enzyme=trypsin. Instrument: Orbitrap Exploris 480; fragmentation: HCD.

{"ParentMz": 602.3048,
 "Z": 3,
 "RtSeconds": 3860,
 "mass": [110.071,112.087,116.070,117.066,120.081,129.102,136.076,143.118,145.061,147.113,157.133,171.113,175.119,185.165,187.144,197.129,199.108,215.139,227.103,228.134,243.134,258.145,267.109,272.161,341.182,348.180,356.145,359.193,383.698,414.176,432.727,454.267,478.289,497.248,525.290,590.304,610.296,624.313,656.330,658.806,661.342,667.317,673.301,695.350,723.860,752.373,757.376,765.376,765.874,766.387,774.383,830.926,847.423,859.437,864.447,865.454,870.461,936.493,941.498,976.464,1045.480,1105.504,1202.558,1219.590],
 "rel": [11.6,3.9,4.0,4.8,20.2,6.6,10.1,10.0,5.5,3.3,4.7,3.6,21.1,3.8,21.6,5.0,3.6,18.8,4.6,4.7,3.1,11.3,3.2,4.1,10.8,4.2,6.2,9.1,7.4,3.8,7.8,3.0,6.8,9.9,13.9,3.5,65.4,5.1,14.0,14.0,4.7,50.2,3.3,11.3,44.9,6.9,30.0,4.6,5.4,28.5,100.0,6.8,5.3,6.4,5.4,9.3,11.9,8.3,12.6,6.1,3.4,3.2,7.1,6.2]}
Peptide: SGITLNPEEWAEFRR
Probability: 99%
Formula: C80H121N23O25; Monoisotopic mass: 1803.8904 Da; Backbone bonds with an ion: 10 of 14; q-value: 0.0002; Neutral mass: 1803.893 Da; Order not fixed by the main ion series: P7-E8, W10-E12, F13-R14
Labelled peaks:
imm R-17 112.087
a2 117.066
imm F 120.081
internal GI-28 143.118
b2 145.061
internal GI 171.113
y1 175.119
internal IT-28 187.144
internal IT-18 197.129
internal PE-28 199.108
internal IT 215.139
internal PE 227.103
internal LN 228.134
b3 258.145
internal GIT 272.161
b4-18 341.182
internal PEE 356.145
b4 359.193
y6^2 432.727
b5-18 454.267
y3 478.289
y7^2 497.248
y4-17 590.304
y9^2 610.296
y10-17^2 658.806
y5-17 661.342
y10^2 667.317
y11^2 723.860
y12-18^2 765.376
y12-17^2 765.874
y12^2 774.383
y13^2 830.926
y6-17 847.423
y14^2 859.437
y6 864.447
y7-17 976.464
y8-17 1105.504
y9-17 1202.558
y9 1219.590
Probably co-isolated: HEFPLAAVAITMGGHVR (3+), giving b2 267.109, b3 414.176, y5 525.290, b5 624.313, y6 656.330, b6 695.350, y7 757.376, b7 766.387, b8 865.454, y8 870.461, b9 936.493, y9 941.498